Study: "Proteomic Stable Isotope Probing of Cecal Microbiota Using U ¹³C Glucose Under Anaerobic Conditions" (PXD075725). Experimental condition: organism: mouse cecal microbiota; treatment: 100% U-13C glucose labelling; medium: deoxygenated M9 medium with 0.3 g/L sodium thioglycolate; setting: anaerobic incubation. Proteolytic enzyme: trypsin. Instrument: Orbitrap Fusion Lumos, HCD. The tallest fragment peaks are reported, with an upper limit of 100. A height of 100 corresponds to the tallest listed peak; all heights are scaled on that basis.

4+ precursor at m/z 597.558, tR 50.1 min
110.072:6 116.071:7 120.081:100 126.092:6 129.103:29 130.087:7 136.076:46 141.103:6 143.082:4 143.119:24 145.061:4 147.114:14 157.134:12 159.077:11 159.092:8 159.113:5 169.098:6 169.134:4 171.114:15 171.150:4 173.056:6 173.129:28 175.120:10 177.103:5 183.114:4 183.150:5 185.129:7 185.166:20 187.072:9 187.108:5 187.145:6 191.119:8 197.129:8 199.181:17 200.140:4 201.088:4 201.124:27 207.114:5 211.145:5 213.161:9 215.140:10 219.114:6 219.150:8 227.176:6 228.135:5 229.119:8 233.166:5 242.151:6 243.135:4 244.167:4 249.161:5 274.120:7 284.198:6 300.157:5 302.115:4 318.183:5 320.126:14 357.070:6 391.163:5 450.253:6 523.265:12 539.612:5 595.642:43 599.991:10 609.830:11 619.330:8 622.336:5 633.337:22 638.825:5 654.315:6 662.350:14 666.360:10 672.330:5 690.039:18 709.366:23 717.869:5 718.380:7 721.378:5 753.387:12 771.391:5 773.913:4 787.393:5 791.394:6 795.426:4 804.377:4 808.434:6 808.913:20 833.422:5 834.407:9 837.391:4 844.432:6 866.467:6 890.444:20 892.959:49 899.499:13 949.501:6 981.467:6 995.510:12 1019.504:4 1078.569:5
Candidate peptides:
#1 DGFAVLPAPKDEKDLEGTELSR [0.99]
Modifications: none
Molecular formula: C104H167N27O37
Share of listed intensity explained: 37%
Bond coverage: 13 of 21
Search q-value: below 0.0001
Neutral mass: 2386.203 Da
Fragment matches: imm(F) (120.08) | a2 (145.06) | b2 (173.06) | y1 (175.12) | internal AVL (284.20) | internal LEG (300.16) | b3-H2O (302.12) | internal FAV (318.18) | b3 (320.13) | b4 (391.16) | y14+++ (539.61) | y16+++ (595.64) | y17+++ (633.34) | y11++ (638.83) | y6 (662.35) | y18+++ (666.36) | y19+++ (690.04) | b20+++ (709.37) | y7 (791.39) | y14++ (808.91) | y15++ (844.43) | y16++ (892.96) | y17++ (949.50) | y9 (1019.50)